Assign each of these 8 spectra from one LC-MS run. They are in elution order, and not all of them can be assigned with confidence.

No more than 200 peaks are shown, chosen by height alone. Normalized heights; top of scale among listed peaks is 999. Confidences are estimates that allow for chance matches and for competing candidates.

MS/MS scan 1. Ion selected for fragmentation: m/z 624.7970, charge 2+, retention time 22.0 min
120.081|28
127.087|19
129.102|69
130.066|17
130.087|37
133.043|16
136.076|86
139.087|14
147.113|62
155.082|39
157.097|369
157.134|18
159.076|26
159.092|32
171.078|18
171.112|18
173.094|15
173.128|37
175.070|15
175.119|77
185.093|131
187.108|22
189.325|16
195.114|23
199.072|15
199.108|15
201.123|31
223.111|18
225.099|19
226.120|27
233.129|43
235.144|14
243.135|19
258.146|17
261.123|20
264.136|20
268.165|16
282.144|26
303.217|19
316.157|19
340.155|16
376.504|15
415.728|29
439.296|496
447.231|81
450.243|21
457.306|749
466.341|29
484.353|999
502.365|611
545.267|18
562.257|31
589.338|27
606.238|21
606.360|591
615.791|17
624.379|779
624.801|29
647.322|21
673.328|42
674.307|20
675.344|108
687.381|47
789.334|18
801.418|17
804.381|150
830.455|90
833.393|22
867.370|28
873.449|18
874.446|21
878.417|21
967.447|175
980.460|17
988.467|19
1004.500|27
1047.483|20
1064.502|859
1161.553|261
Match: SPPYQ[Deamidated]LDSQGR
Conf.: high
Modifications: deamidation on Q5; Mass error: +1.0 ppm; Share of listed intensity explained: 30%; Cleavages seen: 8 of 10
Peak annotations:
136.076,immonium Y
157.097,a(2)+
175.119,y(1)+
185.093,b(2)+
264.136,b(3)-H2O+
282.144,b(3)+
447.231,y(4)+
562.257,y(5)+
615.791,precursor-H2O++
624.801,precursor++
675.344,y(6)+
804.381,y(7)+
967.447,y(8)+
1047.483,y(9)-NH3+
1064.502,y(9)+
1161.553,y(10)+

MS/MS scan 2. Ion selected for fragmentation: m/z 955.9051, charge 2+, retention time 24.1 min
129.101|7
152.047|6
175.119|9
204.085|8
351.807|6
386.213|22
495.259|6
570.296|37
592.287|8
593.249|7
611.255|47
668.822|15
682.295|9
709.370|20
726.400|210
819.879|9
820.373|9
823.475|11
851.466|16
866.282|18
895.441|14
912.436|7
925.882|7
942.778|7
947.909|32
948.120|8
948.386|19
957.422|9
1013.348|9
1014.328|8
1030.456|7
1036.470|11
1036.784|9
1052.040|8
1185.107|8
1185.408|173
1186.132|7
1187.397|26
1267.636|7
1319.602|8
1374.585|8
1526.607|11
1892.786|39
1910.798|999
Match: C[Pyro-carbamidomethyl]EAC[Carbamidomethyl]APGHFGDPSRPGGR
Conf.: very low
Peak annotations:
175.119,y(1)+
386.213,y(4)+
611.255,int. PGHFGD
668.822,y(13)++
709.370,y(7)-NH3+
726.400,y(7)+
819.879,y(16)++
820.373,y(16)++ isotope
866.282,b(8)+
1013.348,b(9)+
1185.408,b(11)+
1319.602,y(13)-NH3+
1910.798,precursor+

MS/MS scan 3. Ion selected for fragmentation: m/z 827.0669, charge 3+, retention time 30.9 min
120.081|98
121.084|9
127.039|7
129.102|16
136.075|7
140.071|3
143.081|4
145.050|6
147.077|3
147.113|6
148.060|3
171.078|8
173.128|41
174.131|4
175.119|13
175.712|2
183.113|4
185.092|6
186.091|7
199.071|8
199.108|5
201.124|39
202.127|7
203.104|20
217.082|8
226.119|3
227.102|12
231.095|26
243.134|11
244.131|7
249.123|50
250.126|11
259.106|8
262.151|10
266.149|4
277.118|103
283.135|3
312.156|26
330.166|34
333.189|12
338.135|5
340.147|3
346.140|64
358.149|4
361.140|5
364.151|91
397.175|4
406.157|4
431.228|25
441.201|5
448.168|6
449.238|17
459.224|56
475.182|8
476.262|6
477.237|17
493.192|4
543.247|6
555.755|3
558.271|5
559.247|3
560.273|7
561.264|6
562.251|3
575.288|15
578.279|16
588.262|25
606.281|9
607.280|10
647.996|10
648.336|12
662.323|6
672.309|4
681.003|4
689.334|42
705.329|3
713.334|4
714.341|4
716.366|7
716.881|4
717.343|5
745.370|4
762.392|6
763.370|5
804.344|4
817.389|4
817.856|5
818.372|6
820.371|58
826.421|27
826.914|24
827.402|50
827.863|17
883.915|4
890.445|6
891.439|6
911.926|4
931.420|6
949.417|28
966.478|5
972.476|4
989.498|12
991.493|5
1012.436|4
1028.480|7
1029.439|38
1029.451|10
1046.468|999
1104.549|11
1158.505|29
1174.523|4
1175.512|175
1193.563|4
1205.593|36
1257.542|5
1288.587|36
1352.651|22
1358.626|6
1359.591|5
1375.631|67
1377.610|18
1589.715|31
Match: TEIDKP[Oxidation]SQMQ[Deamidated]VTDVQDNSISVK
Conf.: low
Could also be: TEIDKPSQ[Deamidated]M[Oxidation]QVTDVQDNSISVK (very low); TEIDKPSQM[Oxidation]Q[Deamidated]VTDVQDNSISVK (very low)
Localization is not certain.
Peak annotations under the best match:
129.102,y(1)-H2O+
147.113,y(1)+
173.128,int. VT-CO
174.131,int. VT-CO isotope
183.113,int. VT-H2O
199.071,int. TD-H2O
201.124,int. VT
202.127,int. VT isotope
203.104,a(2)+
217.082,int. TD
231.095,b(2)+
243.134,int. EI
330.166,int. Q[Deamidated]VT
441.201,b(4)-H2O+
588.262,b(10)++
717.343,y(13)++
745.370,y(7)-NH3+
762.392,y(7)+
890.445,y(8)+
1029.439,b(9)-NH3+
1046.468,b(9)+
1104.549,y(10)+
1158.505,b(10)-NH3+
1175.512,b(10)+
1205.593,y(11)+
1257.542,b(11)-NH3+
1375.631,b(12)+
1589.715,b(14)+

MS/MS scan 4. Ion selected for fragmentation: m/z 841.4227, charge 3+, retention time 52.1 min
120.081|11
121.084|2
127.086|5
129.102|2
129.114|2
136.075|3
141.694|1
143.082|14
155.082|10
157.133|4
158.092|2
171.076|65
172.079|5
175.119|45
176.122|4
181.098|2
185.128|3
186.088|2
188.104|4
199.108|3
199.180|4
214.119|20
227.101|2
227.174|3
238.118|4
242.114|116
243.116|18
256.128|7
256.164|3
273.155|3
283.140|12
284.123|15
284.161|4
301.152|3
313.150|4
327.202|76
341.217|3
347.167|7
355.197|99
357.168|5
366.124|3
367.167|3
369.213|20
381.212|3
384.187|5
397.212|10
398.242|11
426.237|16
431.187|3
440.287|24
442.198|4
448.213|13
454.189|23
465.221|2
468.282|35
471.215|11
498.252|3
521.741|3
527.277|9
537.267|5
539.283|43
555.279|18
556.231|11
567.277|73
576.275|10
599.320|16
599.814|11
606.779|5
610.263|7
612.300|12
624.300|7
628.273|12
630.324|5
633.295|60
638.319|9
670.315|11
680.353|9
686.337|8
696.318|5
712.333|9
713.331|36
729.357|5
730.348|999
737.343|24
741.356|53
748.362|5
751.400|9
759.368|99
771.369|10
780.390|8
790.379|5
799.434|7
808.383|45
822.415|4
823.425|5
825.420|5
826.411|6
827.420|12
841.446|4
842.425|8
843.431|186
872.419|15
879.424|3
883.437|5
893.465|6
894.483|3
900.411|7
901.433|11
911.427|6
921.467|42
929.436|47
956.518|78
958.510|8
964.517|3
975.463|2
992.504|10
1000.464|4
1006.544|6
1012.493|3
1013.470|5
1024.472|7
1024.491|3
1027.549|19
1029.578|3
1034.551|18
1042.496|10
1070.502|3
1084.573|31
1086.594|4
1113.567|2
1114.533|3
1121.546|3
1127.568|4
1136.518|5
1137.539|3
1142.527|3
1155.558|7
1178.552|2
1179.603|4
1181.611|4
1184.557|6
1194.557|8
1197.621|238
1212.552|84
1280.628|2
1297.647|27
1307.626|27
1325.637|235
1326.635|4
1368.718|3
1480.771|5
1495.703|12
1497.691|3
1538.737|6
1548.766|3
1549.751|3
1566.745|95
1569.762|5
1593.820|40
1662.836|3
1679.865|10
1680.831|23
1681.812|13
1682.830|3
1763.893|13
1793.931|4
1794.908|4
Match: unknown

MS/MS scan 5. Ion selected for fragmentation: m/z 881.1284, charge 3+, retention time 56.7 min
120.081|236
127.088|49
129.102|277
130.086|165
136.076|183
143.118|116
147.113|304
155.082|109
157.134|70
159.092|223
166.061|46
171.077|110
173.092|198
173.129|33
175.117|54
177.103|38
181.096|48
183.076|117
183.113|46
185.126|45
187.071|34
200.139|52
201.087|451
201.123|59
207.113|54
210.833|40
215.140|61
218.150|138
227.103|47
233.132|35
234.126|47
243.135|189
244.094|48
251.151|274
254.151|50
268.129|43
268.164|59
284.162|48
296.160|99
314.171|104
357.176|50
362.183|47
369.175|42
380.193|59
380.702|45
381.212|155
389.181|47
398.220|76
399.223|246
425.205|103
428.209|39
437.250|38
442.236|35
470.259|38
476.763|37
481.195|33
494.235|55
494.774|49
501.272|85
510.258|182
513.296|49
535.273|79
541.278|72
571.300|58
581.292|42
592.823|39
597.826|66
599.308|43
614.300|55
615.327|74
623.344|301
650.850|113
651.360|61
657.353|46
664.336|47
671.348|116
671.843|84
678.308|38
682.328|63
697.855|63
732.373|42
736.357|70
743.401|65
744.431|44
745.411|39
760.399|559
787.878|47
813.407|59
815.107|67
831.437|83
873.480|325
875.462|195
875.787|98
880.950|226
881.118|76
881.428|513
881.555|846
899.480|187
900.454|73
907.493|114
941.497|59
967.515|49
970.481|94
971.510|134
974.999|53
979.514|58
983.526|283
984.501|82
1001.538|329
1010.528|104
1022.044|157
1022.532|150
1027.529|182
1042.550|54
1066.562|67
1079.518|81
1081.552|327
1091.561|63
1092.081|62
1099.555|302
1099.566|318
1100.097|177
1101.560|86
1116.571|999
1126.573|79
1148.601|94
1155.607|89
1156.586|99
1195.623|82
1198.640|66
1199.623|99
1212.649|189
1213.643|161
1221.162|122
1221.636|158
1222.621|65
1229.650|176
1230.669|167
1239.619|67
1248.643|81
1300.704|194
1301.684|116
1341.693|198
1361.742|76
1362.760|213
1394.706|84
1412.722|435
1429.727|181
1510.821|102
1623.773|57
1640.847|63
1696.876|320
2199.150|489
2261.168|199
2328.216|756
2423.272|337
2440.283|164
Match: EALEKTEK[Acetyl]QLEAIDQLHLEYAK
Conf.: medium
Could also be: EALEK[Acetyl]TEKQLEAIDQLHLEYAK (very low)
Localization is not certain.
Peak annotations under the best match:
129.102,y(1)-H2O+
130.086,y(1)-NH3+
136.076,immonium Y
143.118,immonium K(ac)
147.113,y(1)+
173.092,a(2)+
183.076,b(2)-H2O+
200.139,y(2)-H2O+
201.087,b(2)+
201.123,y(2)-NH3+
215.140,int. LE-CO
218.150,y(2)+
243.135,int. LE
244.094,int. DQ
251.151,int. LH
296.160,b(3)-H2O+
314.171,b(3)+
357.176,int. IDQ
362.183,int. HLE-H2O
380.193,int. HLE
380.702,y(6)++
381.212,y(3)+
425.205,b(4)-H2O+
437.250,y(7)++
470.259,int. IDQL
494.235,int. DQLH
501.272,y(8)++
510.258,y(4)+
541.278,b(9)-H2O++
571.300,b(5)+
597.826,b(10)-H2O++
615.327,y(10)++
623.344,y(5)+
650.850,y(11)++
671.348,b(11)++
671.843,b(11)++ isotope
697.855,b(12)-H2O++
760.399,y(6)+
873.480,y(7)+
875.462,precursor-NH3+++
941.497,b(16)++
971.510,b(8)+
983.526,y(8)-H2O+
984.501,y(8)-NH3+
1001.538,y(8)+
1027.529,y(17)-NH3++
1066.562,b(18)++
1081.552,b(9)-H2O+
1091.561,y(18)-NH3++
1099.555,y(9)-NH3+
1099.566,b(9)+
1100.097,y(18)++
1116.571,y(9)+
1155.607,y(19)-H2O++
1195.623,b(10)-NH3+
1212.649,b(10)+
1213.643,b(10)+ isotope
1221.162,y(20)++
1229.650,y(10)+
1239.619,b(21)-NH3++
1300.704,y(11)+
1341.693,b(11)+
1394.706,b(12)-H2O+
1412.722,b(12)+
1429.727,y(12)+
1640.847,b(14)+
2199.150,y(18)+
2261.168,b(19)+
2328.216,y(19)+
2423.272,y(20)-H2O+

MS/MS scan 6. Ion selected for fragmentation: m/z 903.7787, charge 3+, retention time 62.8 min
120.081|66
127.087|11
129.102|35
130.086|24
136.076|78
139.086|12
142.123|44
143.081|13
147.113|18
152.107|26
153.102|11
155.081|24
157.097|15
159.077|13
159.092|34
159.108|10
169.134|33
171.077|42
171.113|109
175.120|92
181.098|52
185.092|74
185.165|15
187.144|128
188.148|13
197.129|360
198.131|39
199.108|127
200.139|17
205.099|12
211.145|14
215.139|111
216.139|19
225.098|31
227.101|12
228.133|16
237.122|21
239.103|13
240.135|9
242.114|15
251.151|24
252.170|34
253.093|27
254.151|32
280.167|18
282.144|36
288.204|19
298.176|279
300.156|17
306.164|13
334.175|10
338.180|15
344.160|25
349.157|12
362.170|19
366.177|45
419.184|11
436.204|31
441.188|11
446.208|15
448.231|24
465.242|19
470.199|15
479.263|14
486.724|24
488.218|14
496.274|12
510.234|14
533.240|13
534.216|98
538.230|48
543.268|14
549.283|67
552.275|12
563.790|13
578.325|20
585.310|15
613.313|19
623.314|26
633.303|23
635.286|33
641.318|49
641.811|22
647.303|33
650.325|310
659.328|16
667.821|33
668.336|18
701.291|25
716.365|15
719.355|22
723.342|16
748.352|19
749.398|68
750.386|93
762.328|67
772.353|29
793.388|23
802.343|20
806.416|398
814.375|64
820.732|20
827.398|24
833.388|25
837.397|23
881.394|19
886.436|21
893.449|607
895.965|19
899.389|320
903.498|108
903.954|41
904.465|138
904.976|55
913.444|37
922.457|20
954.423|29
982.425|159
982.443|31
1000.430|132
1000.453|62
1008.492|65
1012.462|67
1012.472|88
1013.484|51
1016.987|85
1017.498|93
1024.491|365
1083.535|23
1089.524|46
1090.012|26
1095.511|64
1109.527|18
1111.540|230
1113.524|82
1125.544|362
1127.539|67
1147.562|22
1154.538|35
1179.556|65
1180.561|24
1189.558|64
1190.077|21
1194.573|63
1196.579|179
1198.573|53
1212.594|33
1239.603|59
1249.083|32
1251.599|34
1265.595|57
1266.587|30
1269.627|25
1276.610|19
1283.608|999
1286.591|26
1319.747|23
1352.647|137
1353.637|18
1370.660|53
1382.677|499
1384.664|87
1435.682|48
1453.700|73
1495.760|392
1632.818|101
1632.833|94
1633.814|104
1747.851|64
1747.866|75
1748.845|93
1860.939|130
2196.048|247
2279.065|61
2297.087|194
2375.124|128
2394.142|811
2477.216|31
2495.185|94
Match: LTTPTYGDLN[Deamidated]HLVSATMSGVTTC[Carbamidomethyl]LR
Conf.: high
Modifications: deamidation on N10 and carbamidomethylation on C23; Mass error: -0.3 ppm; Share of listed intensity explained: 63%; Cleavages seen: 22 of 24
Peak annotations:
129.102,int. GV-CO
136.076,immonium Y
157.097,int. GV
159.077,int. SA
171.113,int. TP-CO
175.120,y(1)+
181.098,int. TP-H2O
187.144,a(2)+
188.148,a(2)+ isotope
197.129,b(2)-H2O+
198.131,b(2)-H2O+ isotope
199.108,int. TP
215.139,b(2)+
225.098,int. N[Deamidated]H-CO
251.151,int. HL
253.093,int. N[Deamidated]H
282.144,int. TTP-H2O
288.204,y(2)+
298.176,b(3)-H2O+
300.156,int. TTP
344.160,int. PTY-H2O
362.170,int. PTY
366.177,int. LN[Deamidated]H
448.231,y(3)+
465.242,int. N[Deamidated]HLV
479.263,int. LN[Deamidated]HL
496.274,b(5)-H2O+
534.216,int. PTYGD
549.283,y(4)+
633.303,y(5)-NH3+
647.303,int. PTYGDL
650.325,y(5)+
716.365,b(7)-H2O+
749.398,y(6)+
806.416,y(7)+
893.449,y(8)+
922.457,y(17)-NH3++
1008.492,y(19)-NH3++
1016.987,y(19)++
1024.491,y(9)+
1089.524,y(20)-H2O++
1090.012,y(20)-NH3++
1125.544,y(10)+
1179.556,y(11)-NH3+
1180.561,y(11)-NH3+ isotope
1196.579,y(11)+
1265.595,y(12)-H2O+
1283.608,y(12)+
1382.677,y(13)+
1495.760,y(14)+
1632.818,y(15)+
1633.814,y(15)+ isotope
1747.851,y(16)+
1748.845,y(16)+ isotope
1860.939,y(17)+
2196.048,y(20)+
2279.065,y(21)-H2O+
2297.087,y(21)+
2394.142,y(22)+
2495.185,y(23)+

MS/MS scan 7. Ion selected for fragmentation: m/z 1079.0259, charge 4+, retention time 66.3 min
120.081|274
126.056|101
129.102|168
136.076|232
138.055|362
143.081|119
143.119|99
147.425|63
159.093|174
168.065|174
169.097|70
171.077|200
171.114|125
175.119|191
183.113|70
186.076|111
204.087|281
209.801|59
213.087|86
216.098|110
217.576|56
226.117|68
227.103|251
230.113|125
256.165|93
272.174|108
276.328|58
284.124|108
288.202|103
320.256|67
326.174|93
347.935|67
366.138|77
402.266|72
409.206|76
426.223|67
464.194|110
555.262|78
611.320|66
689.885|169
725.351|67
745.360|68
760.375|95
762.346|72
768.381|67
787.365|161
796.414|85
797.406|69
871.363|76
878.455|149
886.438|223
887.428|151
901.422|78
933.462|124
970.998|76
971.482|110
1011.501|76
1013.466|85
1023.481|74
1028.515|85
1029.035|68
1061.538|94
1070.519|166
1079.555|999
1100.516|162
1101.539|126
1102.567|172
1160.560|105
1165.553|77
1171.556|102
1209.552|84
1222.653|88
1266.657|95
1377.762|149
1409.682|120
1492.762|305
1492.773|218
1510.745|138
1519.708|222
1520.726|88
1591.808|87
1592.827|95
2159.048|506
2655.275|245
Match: TPEVTC[Carbamidomethyl]VVVDVSQEDPEVQFNWYVDGVEVHNAKTK[Acetyl]PR
Conf.: very low
Could also be: TPEVTC[Carbamidomethyl]VVVDVSQEDPEVQFNWYVDGVEVHNAK[Acetyl]TKPR (very low)
Localization is not certain.
Peak annotations under the best match:
120.081,immonium F
136.076,immonium Y
143.119,immonium K(ac)
159.093,immonium W
171.114,a(2)+
175.119,y(1)+
272.174,y(2)+
409.206,b(4)-H2O+
464.194,int. NWY
787.365,b(7)+
796.414,y(14)++
886.438,b(8)+
970.998,y(16)++
1100.516,b(10)+
1101.539,y(18)++
1377.762,y(12)+
1492.773,y(13)+

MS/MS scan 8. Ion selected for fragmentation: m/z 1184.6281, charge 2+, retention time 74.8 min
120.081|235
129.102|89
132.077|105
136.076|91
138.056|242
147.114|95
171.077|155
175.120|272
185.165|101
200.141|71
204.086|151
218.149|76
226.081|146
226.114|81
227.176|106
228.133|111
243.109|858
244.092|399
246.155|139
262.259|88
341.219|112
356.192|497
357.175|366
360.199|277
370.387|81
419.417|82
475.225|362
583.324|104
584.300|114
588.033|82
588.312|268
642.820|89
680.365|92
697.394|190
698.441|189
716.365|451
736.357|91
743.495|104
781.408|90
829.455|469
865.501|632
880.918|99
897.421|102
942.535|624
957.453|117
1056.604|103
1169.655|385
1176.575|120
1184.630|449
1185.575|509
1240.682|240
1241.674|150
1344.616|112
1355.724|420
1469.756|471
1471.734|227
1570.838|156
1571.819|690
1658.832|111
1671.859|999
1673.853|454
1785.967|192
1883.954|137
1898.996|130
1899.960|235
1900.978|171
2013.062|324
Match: NQILN[Deamidated]LTTDNANILLQIDNAR
Conf.: fairly high
Modifications: deamidation on N5; Mass error: +0.9 ppm; Share of listed intensity explained: 56%; Cleavages seen: 17 of 20
Peak annotations:
175.120,y(1)+
200.141,int. NI-CO
226.081,b(2)-NH3+
227.176,int. IL
228.133,int. NI
243.109,b(2)+
246.155,y(2)+
341.219,int. NIL
356.192,b(3)+
357.175,int. QID
360.199,y(3)+
475.225,y(4)+
584.300,b(5)+
588.312,y(5)+
680.365,b(6)-NH3+
697.394,b(6)+
716.365,y(6)+
781.408,b(7)-NH3+
829.455,y(7)+
942.535,y(8)+
1169.655,y(10)+
1184.630,precursor++
1240.682,y(11)+
1469.756,y(13)+
1570.838,y(14)+
1671.859,y(15)+
1899.960,y(17)+
1900.978,y(17)+ isotope
2013.062,y(18)+

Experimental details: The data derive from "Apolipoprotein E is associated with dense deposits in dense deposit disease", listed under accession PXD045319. Sample origin: Homo sapiens. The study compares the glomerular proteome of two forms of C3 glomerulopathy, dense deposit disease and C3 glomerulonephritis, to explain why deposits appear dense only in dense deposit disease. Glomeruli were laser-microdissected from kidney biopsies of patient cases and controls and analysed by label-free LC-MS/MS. Recorded for this sample: material: laser-microdissected glomeruli (FFPE kidney biopsy). The enzyme used for digestion was trypsin.